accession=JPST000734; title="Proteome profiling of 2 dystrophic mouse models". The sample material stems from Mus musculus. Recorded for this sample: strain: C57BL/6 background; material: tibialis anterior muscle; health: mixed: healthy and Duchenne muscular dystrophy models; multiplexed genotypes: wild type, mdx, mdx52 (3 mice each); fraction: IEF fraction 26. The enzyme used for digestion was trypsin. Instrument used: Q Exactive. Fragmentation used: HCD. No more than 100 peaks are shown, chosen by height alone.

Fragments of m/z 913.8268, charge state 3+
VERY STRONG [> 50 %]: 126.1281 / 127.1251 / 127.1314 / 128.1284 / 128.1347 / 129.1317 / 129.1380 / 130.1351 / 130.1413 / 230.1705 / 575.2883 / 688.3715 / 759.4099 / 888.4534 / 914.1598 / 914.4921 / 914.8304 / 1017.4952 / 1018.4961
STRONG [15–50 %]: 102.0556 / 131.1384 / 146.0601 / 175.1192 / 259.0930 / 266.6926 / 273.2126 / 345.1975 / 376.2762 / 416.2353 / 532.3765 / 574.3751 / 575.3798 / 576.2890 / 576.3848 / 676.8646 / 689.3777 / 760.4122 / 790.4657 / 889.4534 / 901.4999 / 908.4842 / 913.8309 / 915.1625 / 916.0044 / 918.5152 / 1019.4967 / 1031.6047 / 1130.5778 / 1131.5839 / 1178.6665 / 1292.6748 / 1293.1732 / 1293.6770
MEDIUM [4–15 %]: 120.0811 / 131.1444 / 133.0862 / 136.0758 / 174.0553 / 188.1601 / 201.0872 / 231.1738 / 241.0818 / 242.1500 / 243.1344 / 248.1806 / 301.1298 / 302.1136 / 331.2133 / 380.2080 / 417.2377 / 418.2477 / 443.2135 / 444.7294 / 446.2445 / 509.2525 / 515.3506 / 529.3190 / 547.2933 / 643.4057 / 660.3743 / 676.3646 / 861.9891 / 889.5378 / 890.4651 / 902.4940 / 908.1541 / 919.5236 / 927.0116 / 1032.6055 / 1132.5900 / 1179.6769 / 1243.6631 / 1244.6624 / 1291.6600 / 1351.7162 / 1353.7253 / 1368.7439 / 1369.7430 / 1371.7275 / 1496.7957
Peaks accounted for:
- 102.0556: imm(E)
- 120.0811: imm(F)
- 126.1281: reporter
- 127.1251: reporter
- 127.1314: reporter
- 128.1284: reporter
- 128.1347: reporter
- 129.1317: reporter
- 129.1380: reporter
- 130.1351: reporter
- 130.1413: reporter
- 131.1384: reporter
- 131.1444: reporter
- 175.1192: y1+
- 201.0872: int AE
- 230.1705: whole tag
- 231.1738: whole tag 13C
- 241.0818: int EE-H2O
- 242.1500: int LQ
- 243.1344: int EL
- 259.0930: int EE
- 266.6926: y2++
- 331.2133: y3++
- 345.1975: b1+
- 418.2477: a2+
- 443.2135: int ELAE
- 446.2445: b2+
- 515.3506: y2-NH3+
- 532.3765: y2+
- 547.2933: a3+
- 575.2883: b3+
- 576.2890: b3+ 13C
- 643.4057: y3-H2O+
- 660.3743: a4+
- 676.3646: y8-NH3++
- 676.8646: y8-NH3++ 13C
- 688.3715: b4+
- 689.3777: b4+ 13C
- 759.4099: b5+
- 760.4122: b5+ 13C
- 790.4657: y4+
- 861.9891: y11++
- 888.4534: b6+
- 889.4534: b6+ 13C
- 901.4999: y5-NH3+
- 908.1541: parent-NH3+++
- 908.4842: parent-NH3+++ 13C
- 913.8309: parent+++
- 914.1598: parent+++ 13C
- 914.4921: parent+++ 13C2
- 914.8304: parent+++ 13C3
- 918.5152: y5+
- 919.5236: y5+ 13C
- 1017.4952: b7+
- 1018.4961: b7+ 13C
- 1019.4967: b7+ 13C2
- 1031.6047: y6+
- 1032.6055: y6+ 13C
- 1130.5778: b8+
- 1131.5839: b8+ 13C
- 1132.5900: b8+ 13C2
- 1178.6665: y7+
- 1179.6769: y7+ 13C
- 1243.6631: b9+
- 1244.6624: b9+ 13C
- 1351.7162: y8-NH3+
- 1368.7439: y8+
- 1371.7275: b10+
- 1496.7957: y9+
Rank 1: [TMT6plex]-DTELAEELLQW[Trp->Kynurenin]FLQEEK[TMT6plex]R
Probability correct: 90%
Other possibilities: none close
Residues the ladder does not order: none